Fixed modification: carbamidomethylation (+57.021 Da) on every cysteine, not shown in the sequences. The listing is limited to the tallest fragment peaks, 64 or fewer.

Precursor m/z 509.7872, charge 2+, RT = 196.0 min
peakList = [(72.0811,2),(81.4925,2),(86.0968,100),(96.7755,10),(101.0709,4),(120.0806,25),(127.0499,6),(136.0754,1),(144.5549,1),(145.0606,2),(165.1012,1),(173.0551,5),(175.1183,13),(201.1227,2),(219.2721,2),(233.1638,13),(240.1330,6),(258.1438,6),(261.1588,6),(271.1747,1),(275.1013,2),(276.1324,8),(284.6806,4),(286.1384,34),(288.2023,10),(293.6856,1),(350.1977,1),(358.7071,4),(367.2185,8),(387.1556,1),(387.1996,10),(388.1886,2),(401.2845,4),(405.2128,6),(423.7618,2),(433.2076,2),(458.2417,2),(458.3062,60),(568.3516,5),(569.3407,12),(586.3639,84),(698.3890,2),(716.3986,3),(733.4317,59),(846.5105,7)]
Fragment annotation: 86.0968 (immonium L/I) | 101.0709 (immonium Q) | 120.0806 (immonium F) | 145.0606 (a2) | 173.0551 (b2) | 175.1183 (y1) | 233.1638 (int LF-CO) | 258.1438 (a3) | 261.1588 (int LF) | 271.1747 (y2-NH3) | 276.1324 (int FQ) | 286.1384 (b3) | 288.2023 (y2) | 293.6856 (y5(2+)) | 358.7071 (y6-NH3(2+)) | 367.2185 (y6(2+)) | 401.2845 (y3) | 405.2128 (a4) | 423.7618 (y7(2+)) | 433.2076 (b4) | 458.3062 (y4) | 569.3407 (y5-NH3) | 586.3639 (y5) | 716.3986 (y6-NH3) | 733.4317 (y6) | 846.5105 (y7)
Sequences that fit:
  GDLFQGLLR - 0.99
Modifications: none
Elemental formula: C46H75N13O13
Precursor neutral mass: 1017.560 Da
Residues the ladder does not order: G1-D2

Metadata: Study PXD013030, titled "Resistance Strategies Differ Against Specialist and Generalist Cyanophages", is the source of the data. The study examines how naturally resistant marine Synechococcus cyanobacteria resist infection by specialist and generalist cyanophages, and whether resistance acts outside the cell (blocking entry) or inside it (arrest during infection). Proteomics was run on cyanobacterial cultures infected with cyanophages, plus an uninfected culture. Sample details: organism: Synechococcus; treatment: cyanophage infection. Peptides were generated by digestion with trypsin. Mass spectrometer: Q Exactive. Fragmentation method: HCD.